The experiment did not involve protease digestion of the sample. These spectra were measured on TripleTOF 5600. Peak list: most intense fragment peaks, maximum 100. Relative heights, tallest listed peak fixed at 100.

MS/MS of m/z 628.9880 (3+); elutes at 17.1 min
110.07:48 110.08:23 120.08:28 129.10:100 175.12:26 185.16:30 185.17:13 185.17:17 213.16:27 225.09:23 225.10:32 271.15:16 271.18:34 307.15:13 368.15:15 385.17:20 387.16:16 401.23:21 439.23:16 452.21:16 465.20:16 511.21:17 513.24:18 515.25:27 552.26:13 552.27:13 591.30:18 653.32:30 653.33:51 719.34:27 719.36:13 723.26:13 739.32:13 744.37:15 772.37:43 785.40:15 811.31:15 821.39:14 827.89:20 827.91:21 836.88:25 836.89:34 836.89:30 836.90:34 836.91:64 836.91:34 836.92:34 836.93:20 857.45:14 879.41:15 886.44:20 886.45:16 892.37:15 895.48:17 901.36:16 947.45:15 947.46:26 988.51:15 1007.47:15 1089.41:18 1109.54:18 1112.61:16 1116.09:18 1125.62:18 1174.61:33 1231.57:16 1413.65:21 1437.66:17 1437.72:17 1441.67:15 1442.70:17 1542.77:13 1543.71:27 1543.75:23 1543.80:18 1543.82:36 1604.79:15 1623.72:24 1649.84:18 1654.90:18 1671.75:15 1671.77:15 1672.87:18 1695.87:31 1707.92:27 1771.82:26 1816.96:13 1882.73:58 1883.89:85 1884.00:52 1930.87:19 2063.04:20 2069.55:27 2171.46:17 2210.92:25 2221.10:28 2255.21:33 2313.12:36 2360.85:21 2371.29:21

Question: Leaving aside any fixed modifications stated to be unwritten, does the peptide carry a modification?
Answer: No, there is none to report.

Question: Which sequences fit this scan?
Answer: LVETHMARVEAMLNDR
Confidence in the match: 0.99

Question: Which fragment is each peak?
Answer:
653.33 → y11 2+
110.07 → immonium H
772.37 → y13 2+
836.90 → y14 2+
1174.61 → y10
213.16 → b2
515.25 → y13 3+
175.12 → y1
1771.82 → y15
947.46 → y8
1543.75 → y13
886.44 → y15 2+
827.89 → y14-H2O 2+
1442.70 → y12
387.16 → y3-NH3
552.27 → y9 2+
185.17 → a2
719.36 → y6